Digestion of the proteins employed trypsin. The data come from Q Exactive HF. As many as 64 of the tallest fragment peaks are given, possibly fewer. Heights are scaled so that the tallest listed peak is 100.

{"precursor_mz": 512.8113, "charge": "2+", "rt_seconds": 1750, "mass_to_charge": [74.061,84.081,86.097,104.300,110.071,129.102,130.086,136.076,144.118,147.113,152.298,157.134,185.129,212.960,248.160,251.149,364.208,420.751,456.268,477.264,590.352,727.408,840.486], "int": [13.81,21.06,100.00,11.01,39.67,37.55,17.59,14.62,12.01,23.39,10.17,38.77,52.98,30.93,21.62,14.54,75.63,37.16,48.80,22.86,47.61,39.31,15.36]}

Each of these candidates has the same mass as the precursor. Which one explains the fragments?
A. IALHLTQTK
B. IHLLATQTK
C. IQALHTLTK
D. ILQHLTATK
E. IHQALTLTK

Answer: A (IALHLTQTK).

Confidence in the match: very strong
Ions assigned:
74.061  imm. T
84.081  imm. K-NH3
86.097  imm. L/I
110.071  imm. H
129.102  y1-H2O
130.086  y1-NH3
147.113  y1
157.134  a2
185.129  b2
248.160  y2
251.149  internal LH
364.208  y6 2+
420.751  y7 2+
456.268  y8 2+
477.264  y4
590.352  y5
727.408  y6
840.486  y7